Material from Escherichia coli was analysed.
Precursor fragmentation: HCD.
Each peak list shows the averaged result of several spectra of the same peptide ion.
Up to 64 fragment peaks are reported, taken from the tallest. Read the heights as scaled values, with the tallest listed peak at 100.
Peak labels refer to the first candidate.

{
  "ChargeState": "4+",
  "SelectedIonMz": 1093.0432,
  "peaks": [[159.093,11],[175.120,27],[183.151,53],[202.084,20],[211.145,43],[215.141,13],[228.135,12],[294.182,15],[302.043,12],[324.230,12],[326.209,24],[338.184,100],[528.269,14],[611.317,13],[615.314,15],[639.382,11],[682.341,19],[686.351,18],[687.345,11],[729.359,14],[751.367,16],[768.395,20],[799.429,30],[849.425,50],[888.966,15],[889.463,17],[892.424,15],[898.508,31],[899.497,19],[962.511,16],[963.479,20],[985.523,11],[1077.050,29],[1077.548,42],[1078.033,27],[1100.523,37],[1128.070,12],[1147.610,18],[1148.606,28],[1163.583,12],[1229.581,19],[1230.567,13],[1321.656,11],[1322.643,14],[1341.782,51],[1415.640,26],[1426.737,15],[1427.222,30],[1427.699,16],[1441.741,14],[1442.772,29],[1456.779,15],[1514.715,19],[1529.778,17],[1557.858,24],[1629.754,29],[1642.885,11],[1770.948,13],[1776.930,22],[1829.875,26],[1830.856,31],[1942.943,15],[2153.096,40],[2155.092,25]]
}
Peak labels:
mz,ion
159.093,W immonium
175.120,y1
183.151,internal PL-CO
202.084,b2
211.145,internal PL
215.141,internal LT
324.230,internal PLL
338.184,y2
528.269,internal PLTTD
615.314,b6
639.382,internal PLLTVD
686.351,b7
687.345,b7 13C
729.359,y5
799.429,b8
892.424,y6
898.508,b9
899.497,b9 13C
963.479,y7
985.523,b10
1077.050,y17++
1077.548,y17++ 13C
1078.033,y17++ 13C2
1100.523,y8
1229.581,y9
1230.567,y9 13C
1321.656,y22++
1415.640,y10
1426.737,y24++
1427.222,y24++ 13C
1514.715,y11
1629.754,y12
1829.875,y14
1830.856,y14 13C
1942.943,y15
2153.096,y17
Candidates:
* NSDGKLAIVSTSN[Deamidated]AGTPLTTDATPLLTVDVWEHAYYIDYR: 99%
Mods: deamidation on N13
Elemental formula: C195H298N48O66
Theoretical neutral mass: 4368.1438 Da
Share of listed intensity explained: 62%
Backbone bonds with an ion: 21 of 39
Species: Escherichia coli
Residues the ladder does not order: N1-S2, D3-L6, T11-T16, P17-L18, T19-T23, P24-L25, T27-V28, Y36-D38